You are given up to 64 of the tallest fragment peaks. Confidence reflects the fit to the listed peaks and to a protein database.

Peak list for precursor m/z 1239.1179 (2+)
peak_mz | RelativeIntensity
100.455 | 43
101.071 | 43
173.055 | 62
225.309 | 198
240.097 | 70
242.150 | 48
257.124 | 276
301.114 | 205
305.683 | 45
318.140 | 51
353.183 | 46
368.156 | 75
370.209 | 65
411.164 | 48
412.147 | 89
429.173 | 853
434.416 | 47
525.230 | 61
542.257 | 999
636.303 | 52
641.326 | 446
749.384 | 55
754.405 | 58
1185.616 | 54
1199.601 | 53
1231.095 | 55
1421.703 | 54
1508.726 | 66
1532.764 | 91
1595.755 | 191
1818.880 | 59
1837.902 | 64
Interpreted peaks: 101.071 imm Q | 173.055 b1 | 242.150 int QI | 257.124 int QQ | 301.114 b2 | 370.209 int QQI | 411.164 b3-H2O | 412.147 b3-NH3 | 429.173 b3 | 525.230 b4-NH3 | 542.257 b4 | 636.303 y5 | 641.326 b5 | 749.384 y6 | 754.405 b6 | 1421.703 y13 | 1508.726 y14 | 1595.755 y15 | 1818.880 y17-H2O
Match: (+43.01)-EQQIVIQSSGGLSKDDIENM(+15.99)VK
How sure: high, 90%
Molecular formula: C102H173N29O40S
Calculated mass: 2476.2115 Da
Error: +3.9 ppm
Bonds covered: 11 of 21
Taxon: Mus musculus
Precursor neutral mass: 2476.221 Da

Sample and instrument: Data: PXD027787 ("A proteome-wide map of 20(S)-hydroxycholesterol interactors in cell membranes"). Taxon: Mus musculus. Experimental condition: strain: NIH3T3; material: cell lysate; extract: biotinylated 20(S)-hydroxycholesterol probe pulldown. Protein digestion was performed with trypsin. These are HCD spectra.